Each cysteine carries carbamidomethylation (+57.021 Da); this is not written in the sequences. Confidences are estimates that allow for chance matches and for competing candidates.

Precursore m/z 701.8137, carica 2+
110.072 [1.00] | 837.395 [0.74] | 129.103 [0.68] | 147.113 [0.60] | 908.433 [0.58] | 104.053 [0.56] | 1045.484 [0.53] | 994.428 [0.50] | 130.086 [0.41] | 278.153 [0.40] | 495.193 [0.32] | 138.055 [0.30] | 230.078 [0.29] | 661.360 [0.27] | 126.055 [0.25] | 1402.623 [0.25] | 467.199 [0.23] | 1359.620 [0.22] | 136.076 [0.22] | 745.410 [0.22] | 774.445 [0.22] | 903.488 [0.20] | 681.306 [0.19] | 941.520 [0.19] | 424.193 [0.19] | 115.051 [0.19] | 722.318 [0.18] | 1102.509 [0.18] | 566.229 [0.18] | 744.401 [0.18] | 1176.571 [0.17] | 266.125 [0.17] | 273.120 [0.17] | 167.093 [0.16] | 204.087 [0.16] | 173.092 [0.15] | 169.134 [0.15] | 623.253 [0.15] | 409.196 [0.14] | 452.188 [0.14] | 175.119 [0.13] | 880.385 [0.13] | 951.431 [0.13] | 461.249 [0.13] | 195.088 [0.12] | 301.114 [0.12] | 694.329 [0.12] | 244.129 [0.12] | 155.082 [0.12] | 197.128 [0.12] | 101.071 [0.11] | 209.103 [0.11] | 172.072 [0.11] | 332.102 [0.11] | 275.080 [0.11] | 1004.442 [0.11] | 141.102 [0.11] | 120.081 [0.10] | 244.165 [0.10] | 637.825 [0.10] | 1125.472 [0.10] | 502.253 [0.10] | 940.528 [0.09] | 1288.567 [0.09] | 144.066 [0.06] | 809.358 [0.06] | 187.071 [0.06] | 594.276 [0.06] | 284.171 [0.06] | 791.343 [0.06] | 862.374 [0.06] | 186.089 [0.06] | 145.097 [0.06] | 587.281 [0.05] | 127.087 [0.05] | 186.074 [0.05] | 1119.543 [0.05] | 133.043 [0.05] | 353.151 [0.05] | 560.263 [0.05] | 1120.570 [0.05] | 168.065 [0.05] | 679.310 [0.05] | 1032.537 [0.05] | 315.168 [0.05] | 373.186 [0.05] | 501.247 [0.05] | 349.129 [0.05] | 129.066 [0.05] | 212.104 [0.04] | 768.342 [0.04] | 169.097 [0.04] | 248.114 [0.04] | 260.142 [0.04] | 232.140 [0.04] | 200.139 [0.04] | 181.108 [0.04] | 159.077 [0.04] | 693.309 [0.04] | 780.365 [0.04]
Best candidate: [Carbamyl]-ADAGHAGVSANMMK - probable
PTMs: carbamylation on the N-terminus
Chemical formula: C55H91N19O20S2
Theoretical neutral mass: 1401.6129 Da
Mass error: -0.1 ppm
Source protein: Spindlin-1 (SPIN1, Q9Y657)
Protein's organism: Homo sapiens
Fragment assignments:
- 147.113: y1
- 278.153: y2
- 409.196: y3
- 594.276: y5
- 681.306: y6
- 780.365: y7
- 837.395: y8
- 908.433: y9
- 1045.484: y10
- 1102.509: y11
- 587.281: y12^2
- 1288.567: y13
- 115.051: b1
- 230.078: b2
- 301.114: b3
- 495.193: b5
- 566.229: b6
- 623.253: b7
- 722.318: b8
- 809.358: b9
- 880.385: b10
- 994.428: b11
- 1125.472: b12
- 129.103: y1-H2O
- 130.086: y1-NH3
- 260.142: y2-H2O
- 791.343: b9-H2O
- 862.374: b10-H2O
- 273.120: a3
- 467.199: a5
- 694.329: a8
- 693.309: p-NH3^2
- 1402.623: p
- 101.071: AG-CO internal
- 129.066: AG internal
- 159.077: SA internal
- 167.093: GH-CO internal
- 181.108: HA-CO internal
- 186.089: AN internal
- 187.071: DA internal
- 195.088: GH internal
- 209.103: HA internal
- 244.129: GVS internal
- 266.125: AGH internal
- 315.168: AGVS internal
- 104.053: immonium M
- 110.072: immonium H

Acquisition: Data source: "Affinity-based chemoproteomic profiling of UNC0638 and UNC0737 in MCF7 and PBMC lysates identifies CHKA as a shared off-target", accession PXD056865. Source species: Homo sapiens. Affinity-based chemoproteomics was used to find protein targets of the G9a/GLP inhibitor UNC0638 and its inactive control UNC0737. A biotinylated UNC0638 analogue on streptavidin beads enriched binders from MCF7 or PBMC lysates pre-incubated with DMSO, UNC0638 or UNC0737 as competitors. The sample: strain: MCF7; material: whole cell lysate; extract: affinity pull-down on immobilised UNC0965 (biotinylated UNC0638). The sample was digested using trypsin. Spectrometer: Q Exactive. Charge deconvolution was applied to those fragments whose charge was readable.